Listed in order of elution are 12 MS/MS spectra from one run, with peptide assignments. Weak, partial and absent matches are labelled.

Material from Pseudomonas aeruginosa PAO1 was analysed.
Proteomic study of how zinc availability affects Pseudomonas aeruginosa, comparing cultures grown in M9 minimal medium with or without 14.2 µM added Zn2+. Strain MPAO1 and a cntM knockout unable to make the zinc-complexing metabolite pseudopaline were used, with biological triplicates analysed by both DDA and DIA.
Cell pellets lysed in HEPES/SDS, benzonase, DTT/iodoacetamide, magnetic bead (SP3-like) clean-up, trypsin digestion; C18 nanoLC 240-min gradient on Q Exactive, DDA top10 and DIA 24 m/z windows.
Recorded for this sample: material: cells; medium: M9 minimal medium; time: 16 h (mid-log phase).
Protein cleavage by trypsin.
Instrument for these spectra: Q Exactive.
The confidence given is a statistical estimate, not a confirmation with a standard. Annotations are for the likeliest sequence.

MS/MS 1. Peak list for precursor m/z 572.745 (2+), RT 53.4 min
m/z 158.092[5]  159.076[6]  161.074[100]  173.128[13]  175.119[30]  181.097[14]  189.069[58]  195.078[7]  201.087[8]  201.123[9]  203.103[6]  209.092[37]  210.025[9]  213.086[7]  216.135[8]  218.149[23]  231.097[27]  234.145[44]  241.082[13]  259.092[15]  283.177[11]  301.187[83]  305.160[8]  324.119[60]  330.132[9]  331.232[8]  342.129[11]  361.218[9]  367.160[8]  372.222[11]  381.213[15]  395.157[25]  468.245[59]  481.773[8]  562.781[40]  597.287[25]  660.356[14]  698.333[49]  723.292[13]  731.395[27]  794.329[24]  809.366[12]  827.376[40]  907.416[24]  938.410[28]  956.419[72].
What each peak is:
m/z 234.145: y2
m/z 381.213: y3
m/z 468.245: y4
m/z 597.287: y5
m/z 698.333: y6
m/z 827.376: y7
m/z 956.419: y8
m/z 189.069: b2
m/z 216.135: y2-18
m/z 809.366: y7-18
m/z 938.410: y8-18
m/z 161.074: a2
m/z 203.103: internal ET-28
m/z 213.086: internal ET-18
m/z 231.097: internal ET
m/z 241.082: internal EE-18
m/z 259.092: internal EE
Ranked matches:
1. GMEETESFSK (prob. 99%)
Chemical formula: C47H73N11O20S
Cleavages seen: 7 of 9
Neutral mass: 1143.475 Da
Order not shown by the fragments: G1-M2, S9-K10

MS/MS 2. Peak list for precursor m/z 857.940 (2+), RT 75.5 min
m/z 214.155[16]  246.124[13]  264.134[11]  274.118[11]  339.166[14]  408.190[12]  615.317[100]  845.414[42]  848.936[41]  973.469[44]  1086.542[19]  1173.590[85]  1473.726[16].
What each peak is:
m/z 615.317: y6
m/z 845.414: y8
m/z 973.469: y9
m/z 1086.542: y10
m/z 1173.590: y11
m/z 1473.726: y15
m/z 339.166: b4-17
m/z 214.155: a2
m/z 848.936: parent-18^2
Ranked matches:
1. QLGGSVSIQTEPGQGTR (prob. 90%)
Chemical formula: C70H119N23O27
Cleavages seen: 6 of 16
Neutral mass: 1713.865 Da
Order not shown by the fragments: Q1-L2, G3-V6, T10-E11, P12-R17

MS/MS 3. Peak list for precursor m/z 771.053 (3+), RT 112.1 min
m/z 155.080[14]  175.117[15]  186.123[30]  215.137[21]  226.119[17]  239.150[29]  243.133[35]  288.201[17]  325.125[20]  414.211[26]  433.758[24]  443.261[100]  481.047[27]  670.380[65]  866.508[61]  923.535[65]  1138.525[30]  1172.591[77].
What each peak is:
m/z 443.261: y4
m/z 866.508: y8
m/z 433.758: y8^2
m/z 923.535: y9
m/z 1138.525: b11
m/z 239.150: b2-17
m/z 155.080: internal PG
m/z 226.119: internal PQ
Ranked matches:
1. VRPGPWDDSGASYGPVINPQAK (prob. 60%)
2. none of these (prob. 40%)
Neutral mass: 2310.137 Da

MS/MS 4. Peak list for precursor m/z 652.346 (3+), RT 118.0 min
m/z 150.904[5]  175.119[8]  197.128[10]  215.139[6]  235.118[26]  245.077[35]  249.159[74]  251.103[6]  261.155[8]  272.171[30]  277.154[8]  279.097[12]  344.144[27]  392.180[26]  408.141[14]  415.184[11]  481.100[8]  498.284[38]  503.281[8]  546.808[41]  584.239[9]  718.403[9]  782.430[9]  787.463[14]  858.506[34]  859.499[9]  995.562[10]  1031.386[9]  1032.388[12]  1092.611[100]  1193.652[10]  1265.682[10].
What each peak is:
m/z 175.119: y1
m/z 787.463: y7
m/z 858.506: y8
m/z 995.562: y9
m/z 498.284: y9^2
m/z 1092.611: y10
m/z 546.808: y10^2
m/z 1193.652: y11
m/z 782.430: y15^2
m/z 277.154: b2
m/z 392.180: b3
m/z 249.159: a2
m/z 235.118: internal PH
m/z 245.077: internal DE
m/z 251.103: internal YD-28
m/z 279.097: internal YD
m/z 344.144: internal DEV
m/z 408.141: internal YDE
m/z 415.184: internal DEVA
Ranked matches:
1. IYDEVAATPHAELGLVTR (prob. 90%)
Chemical formula: C87H139N23O28
Cleavages seen: 8 of 17
Neutral mass: 1954.016 Da
Order not shown by the fragments: I1-Y2, E4-A7, E12-T17

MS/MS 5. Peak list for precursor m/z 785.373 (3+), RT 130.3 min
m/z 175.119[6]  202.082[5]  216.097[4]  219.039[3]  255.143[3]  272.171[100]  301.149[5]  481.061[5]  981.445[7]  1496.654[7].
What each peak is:
m/z 175.119: y1
m/z 272.171: y2
m/z 981.445: y9
m/z 202.082: b3
m/z 301.149: b4
m/z 255.143: y2-17
m/z 216.097: internal SQ
Ranked matches:
1. SGGVSQAPFDSLNLGAHVDDDPR (prob. 60%)
2. none of these (prob. 40%)
Neutral mass: 2353.097 Da

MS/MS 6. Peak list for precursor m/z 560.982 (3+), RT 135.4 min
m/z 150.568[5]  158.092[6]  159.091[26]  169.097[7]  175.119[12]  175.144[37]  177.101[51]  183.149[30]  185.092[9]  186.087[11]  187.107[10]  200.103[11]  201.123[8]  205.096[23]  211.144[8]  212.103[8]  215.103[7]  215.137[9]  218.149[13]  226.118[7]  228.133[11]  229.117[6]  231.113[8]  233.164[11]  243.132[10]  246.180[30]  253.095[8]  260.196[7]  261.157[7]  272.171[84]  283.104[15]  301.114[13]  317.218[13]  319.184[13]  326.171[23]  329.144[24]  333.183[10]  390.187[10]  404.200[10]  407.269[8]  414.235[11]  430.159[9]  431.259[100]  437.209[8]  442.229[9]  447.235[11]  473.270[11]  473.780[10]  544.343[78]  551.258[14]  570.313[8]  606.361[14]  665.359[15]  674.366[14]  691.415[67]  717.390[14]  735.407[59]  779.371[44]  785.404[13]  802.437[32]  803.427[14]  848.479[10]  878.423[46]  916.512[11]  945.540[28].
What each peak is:
m/z 260.196: y2
m/z 407.269: y3
m/z 606.361: y5
m/z 735.407: y6
m/z 848.479: y7
m/z 945.540: y8
m/z 473.270: y8^2
m/z 169.097: b2
m/z 473.780: b9^2
m/z 717.390: y6-18
Ranked matches:
1. APNKPLDPLEAQFLK (prob. 90%)
Chemical formula: C78H125N19O22
Cleavages seen: 7 of 14
Neutral mass: 1679.924 Da
Order not shown by the fragments: A1-P2, N3-D7, A11-Q12, L14-K15

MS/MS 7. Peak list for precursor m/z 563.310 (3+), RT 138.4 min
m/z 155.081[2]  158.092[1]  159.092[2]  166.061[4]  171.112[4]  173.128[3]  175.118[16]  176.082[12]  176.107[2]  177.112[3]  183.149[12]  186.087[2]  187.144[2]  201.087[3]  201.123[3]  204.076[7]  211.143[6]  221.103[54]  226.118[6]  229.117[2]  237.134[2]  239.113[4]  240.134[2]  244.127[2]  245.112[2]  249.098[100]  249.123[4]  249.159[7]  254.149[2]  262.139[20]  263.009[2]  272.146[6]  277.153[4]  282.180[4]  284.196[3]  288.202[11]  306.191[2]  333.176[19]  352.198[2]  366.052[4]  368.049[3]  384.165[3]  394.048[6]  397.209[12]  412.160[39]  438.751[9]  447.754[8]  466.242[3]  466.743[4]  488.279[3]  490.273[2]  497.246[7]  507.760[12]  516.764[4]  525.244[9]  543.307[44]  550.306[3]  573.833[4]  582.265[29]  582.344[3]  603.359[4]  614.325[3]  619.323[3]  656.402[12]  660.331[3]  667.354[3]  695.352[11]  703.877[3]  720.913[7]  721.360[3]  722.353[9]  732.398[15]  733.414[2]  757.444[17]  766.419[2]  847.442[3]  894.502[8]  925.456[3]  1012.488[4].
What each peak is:
m/z 262.139: y2
m/z 333.176: y3
m/z 543.307: y5
m/z 656.402: y6
m/z 757.444: y7
m/z 894.502: y8
m/z 447.754: y8^2
m/z 582.344: y11^2
m/z 249.098: b2
m/z 412.160: b3
m/z 525.244: b4
m/z 582.265: b5
m/z 695.352: b6
m/z 466.242: b8^2
m/z 516.764: b9^2
m/z 244.127: y2-18
m/z 245.112: y2-17
m/z 438.751: y8-18^2
m/z 488.279: y9-18^2
m/z 573.833: y11-17^2
m/z 507.760: b9-18^2
m/z 221.103: a2
m/z 384.165: a3
m/z 497.246: a4
m/z 667.354: a6
m/z 171.112: internal LG
m/z 183.149: internal LP-28
m/z 211.143: internal LP
m/z 237.134: internal VH
m/z 239.113: internal HT
m/z 249.159: internal YL-28
m/z 277.153: internal YL
m/z 282.180: internal PIA
m/z 284.196: internal LGL
m/z 352.198: internal HTL
m/z 397.209: internal PIAD
m/z 466.743: b8^2 isotope
Ranked matches:
1. [-17.0265]-QHYLGLVHTLPIADK (prob. 99%)
Chemical formula: C79H122N20O21
Cleavages seen: 11 of 14
Neutral mass: 1686.908 Da
Order not shown by the fragments: Q1-H2, P11-I12, D14-K15

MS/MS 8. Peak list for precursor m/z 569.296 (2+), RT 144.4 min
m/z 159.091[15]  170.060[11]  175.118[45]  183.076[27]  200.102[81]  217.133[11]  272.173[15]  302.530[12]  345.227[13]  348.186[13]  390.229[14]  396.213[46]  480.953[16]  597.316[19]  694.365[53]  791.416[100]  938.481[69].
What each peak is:
m/z 175.118: y1
m/z 597.316: y5
m/z 694.365: y6
m/z 791.416: y7
m/z 396.213: y7^2
m/z 938.481: y8
m/z 200.102: b2
m/z 183.076: b2-17
Ranked matches:
1. AQFPPFAGFR (prob. 99%)
Chemical formula: C56H76N14O12
Cleavages seen: 5 of 9
Neutral mass: 1136.577 Da
Order not shown by the fragments: A1-Q2, F6-F9

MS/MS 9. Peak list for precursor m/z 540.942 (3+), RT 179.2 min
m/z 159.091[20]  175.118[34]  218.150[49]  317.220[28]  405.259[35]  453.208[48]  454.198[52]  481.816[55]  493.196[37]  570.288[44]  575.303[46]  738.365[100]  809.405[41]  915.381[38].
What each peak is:
m/z 218.150: y2
m/z 317.220: y3
m/z 575.303: y5
m/z 738.365: y6
m/z 809.405: y7
m/z 570.288: b6
m/z 453.208: b5-18
m/z 454.198: b5-17
m/z 493.196: internal EAYE
Ranked matches:
1. QGLGDVIEAYEEVAK (prob. 90%)
Chemical formula: C71H113N17O26
Cleavages seen: 6 of 14
Neutral mass: 1619.804 Da
Order not shown by the fragments: Q1-V6, I7-E8, A14-K15

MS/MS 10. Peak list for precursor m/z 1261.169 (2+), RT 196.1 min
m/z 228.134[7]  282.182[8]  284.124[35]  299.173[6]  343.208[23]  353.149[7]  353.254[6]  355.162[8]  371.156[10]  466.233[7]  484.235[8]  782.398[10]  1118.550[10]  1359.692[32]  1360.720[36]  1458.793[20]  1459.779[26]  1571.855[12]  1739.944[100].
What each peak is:
m/z 343.208: y3
m/z 1118.550: y10
m/z 1359.692: y13
m/z 1458.793: y14
m/z 1571.855: y15
m/z 1739.944: y17
m/z 228.134: b2
m/z 299.173: b3
m/z 782.398: b8
m/z 282.182: internal LPA
m/z 284.124: internal PAD
m/z 355.162: internal APAD
m/z 371.156: internal PADS
Ranked matches:
1. VQAPADSLPALVAAVEQAGYQVPAR (prob. 90%)
Chemical formula: C112H181N31O35
Cleavages seen: 8 of 24
Neutral mass: 2520.323 Da
Order not shown by the fragments: V1-Q2, P4-L8, P9-A10, A13-V15, E16-V22, P23-R25

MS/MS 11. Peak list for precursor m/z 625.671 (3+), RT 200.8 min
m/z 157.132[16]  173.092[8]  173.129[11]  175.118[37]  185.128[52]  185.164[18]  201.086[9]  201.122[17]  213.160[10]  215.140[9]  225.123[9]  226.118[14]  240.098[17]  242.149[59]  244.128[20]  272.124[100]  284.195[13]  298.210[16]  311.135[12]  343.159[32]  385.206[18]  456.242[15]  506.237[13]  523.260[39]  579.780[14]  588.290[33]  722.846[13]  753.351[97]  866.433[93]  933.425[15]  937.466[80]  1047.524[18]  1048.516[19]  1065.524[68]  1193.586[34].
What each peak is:
m/z 175.118: y1
m/z 523.260: y4
m/z 753.351: y6
m/z 866.433: y7
m/z 937.466: y8
m/z 1065.524: y9
m/z 1193.586: y10
m/z 272.124: b3
m/z 385.206: b4
m/z 456.242: b5
m/z 506.237: y4-17
m/z 1047.524: y9-18
m/z 588.290: y10-18^2
m/z 244.128: a3
m/z 157.132: internal IA-28
m/z 185.128: internal IA
m/z 185.164: internal VI-28
m/z 213.160: internal VI
m/z 242.149: internal LQ
m/z 284.195: internal VIA
m/z 298.210: internal IAI
Ranked matches:
1. GDVIAILQQALETNSFR (prob. 99%)
Chemical formula: C82H135N23O27
Cleavages seen: 10 of 16
Neutral mass: 1873.991 Da
Order not shown by the fragments: G1-V3, E12-T13, N14-F16

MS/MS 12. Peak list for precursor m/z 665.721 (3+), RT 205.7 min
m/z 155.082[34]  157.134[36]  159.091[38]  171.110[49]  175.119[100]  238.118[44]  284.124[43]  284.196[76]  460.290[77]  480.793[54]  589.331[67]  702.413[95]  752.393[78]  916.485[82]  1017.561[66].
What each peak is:
m/z 175.119: y1
m/z 460.290: y4
m/z 589.331: y5
m/z 702.413: y6
m/z 1017.561: y9
m/z 171.110: b2
m/z 284.196: b3
Ranked matches:
1. VALIAPASAIATDVLEATLR (prob. 90%)
Chemical formula: C89H155N23O28
Cleavages seen: 7 of 19
Neutral mass: 1994.141 Da
Order not shown by the fragments: V1-A2, I4-A11, T12-V14, A17-L19